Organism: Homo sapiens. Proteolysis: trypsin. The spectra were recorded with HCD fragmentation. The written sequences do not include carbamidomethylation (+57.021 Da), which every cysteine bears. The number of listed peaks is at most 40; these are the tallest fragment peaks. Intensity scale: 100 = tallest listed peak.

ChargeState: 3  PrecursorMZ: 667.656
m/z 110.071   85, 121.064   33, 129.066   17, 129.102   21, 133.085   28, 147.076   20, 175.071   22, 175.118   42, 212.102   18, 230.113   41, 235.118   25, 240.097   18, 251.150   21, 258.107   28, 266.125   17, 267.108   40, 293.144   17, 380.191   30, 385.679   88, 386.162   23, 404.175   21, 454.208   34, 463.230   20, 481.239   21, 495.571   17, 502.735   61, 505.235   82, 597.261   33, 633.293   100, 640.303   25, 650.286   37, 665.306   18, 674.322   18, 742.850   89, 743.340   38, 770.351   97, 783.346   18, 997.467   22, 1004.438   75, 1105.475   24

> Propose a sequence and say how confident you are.
1. SSTQLHELTPHHQSGGER | firm, 99%

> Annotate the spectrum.
- 110.071: H immonium
- 147.076: a2
- 175.071: b2
- 175.118: y1
- 212.102: TQ-18 internal
- 230.113: TQ internal
- 235.118: PH internal
- 251.150: LH internal
- 258.107: b3-18
- 266.125: HQ internal
- 267.108: HE internal
- 380.191: LHE internal
- 385.679: y7(2+)
- 386.162: b4-18
- 404.175: b4
- 454.208: y8(2+)
- 481.239: HELT internal
- 502.735: y9(2+)
- 505.235: y5
- 633.293: y6
- 674.322: y12(2+)
- 742.850: y13(2+)
- 770.351: y7

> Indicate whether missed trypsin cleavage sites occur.
None present.

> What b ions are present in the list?
b2 and b4.